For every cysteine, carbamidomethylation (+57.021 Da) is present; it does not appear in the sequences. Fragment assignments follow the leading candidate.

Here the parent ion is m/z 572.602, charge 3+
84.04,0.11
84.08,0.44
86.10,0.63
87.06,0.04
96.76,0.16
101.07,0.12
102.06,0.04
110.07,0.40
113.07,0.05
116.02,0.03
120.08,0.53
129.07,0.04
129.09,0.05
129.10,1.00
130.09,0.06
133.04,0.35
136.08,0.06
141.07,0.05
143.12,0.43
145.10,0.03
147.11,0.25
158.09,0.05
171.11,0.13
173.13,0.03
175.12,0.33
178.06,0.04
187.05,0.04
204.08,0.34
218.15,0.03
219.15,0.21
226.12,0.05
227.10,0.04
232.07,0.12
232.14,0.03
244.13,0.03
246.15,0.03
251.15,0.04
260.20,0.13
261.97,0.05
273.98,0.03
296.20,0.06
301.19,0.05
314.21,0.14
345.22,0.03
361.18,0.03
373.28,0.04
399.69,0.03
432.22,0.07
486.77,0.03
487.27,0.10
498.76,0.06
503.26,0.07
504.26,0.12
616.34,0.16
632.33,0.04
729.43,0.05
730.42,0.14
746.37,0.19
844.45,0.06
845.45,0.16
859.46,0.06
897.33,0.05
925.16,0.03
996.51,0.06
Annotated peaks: 175.12 [y1] | 432.22 [y3] | 632.33 [y5] | 746.37 [y6] | 859.46 [y7] | 996.51 [y8] | 498.76 [y8++] | 232.07 [b2] | 158.09 [y1-NH3] | 133.04 [a1] | 204.08 [a2] | 84.04 [immonium E-H2O] | 86.10 [immonium L/I] | 87.06 [immonium N] | 101.07 [immonium Q] | 102.06 [immonium E] | 110.07 [immonium H]
Top hit: CACQSIHINSIQER [99%]
Modifications: only the fixed ones | Calculated mass: 1714.7879 Da | Intensity explained: 35% | Backbone bonds with an ion: 7 of 13 | Neutral mass: 1714.784 Da | Order not fixed by the main ion series: C1-A2, C3-I6, S10-I11, Q12-E13
Apparently also in the isolation window: AVKDIIAAEGR (2+), giving 171.11 [b2] | 232.14 [y2] | 361.18 [y3] | 503.26 [y5] | 616.34 [y6] | 844.45 [y8]

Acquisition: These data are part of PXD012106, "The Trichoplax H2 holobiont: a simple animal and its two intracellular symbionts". This one is from Trichoplax sp. H2. The sample: material: whole animals. Digested with trypsin. Acquired on Q Exactive with HCD.